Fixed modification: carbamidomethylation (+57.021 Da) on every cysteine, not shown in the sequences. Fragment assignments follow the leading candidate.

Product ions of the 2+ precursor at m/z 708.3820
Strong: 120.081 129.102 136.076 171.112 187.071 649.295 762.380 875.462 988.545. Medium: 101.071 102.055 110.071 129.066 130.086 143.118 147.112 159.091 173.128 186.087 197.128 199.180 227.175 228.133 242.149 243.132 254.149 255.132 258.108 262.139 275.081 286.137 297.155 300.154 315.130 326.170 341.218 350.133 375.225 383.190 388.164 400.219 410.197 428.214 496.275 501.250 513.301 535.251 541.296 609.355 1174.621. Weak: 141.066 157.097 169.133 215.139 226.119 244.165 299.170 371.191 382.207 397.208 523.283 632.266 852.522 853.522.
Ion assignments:
y1 +K 147.112
y2 +D 262.139
y3 +I 375.225
y4 +C 535.251
y5 +N 649.295
y6 +L 762.380
y7 +L 875.462
y8 +I 988.545
y10 +GE 1174.621
b2 +LG 171.112
b3 +A 242.149
b4 +G 299.170
b5 +E 428.214
b6 +I 541.296
y1-H2O 129.102
y1-NH3 130.086
y5-NH3 632.266
b6-H2O 523.283
a2 143.118
a5 400.219
a6 513.301
internal GA-CO 101.071
internal GA 129.066
internal GAG 186.087
internal GE 187.071
internal IL-CO 199.180
internal EI-CO 215.139
internal IL 227.175
internal LN 228.133
internal EI 243.132
internal AGE 258.108
internal NC 275.081
internal GEI 300.154
internal GAGE 315.130
internal LLN 341.218
internal AGEI 371.191
internal LNC 388.164
internal LLNC 501.250
immonium E 102.055
Best hit: LGAGEILLNCIDK, probability 99%
Modified residues: only the fixed ones; Formula: C61H106N16O20S; Theoretical neutral mass: 1414.7490 Da; Intensity explained: 71%; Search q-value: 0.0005; Neutral mass: 1414.749 Da; Residues the ladder does not order: L1-G2

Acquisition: Sample source (organism): Saccharomycopsis capsularis. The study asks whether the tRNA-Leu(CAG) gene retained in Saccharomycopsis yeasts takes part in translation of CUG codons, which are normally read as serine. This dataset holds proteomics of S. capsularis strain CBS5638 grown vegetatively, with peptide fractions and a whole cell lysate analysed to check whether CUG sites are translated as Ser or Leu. Sample details: strain: CBS5638; material: cells; time: 3 days (vegetative growth); medium: YPD agar. Protease: trypsin. Instrument: Q Exactive. Note that fragments of known charge are reported as if singly charged.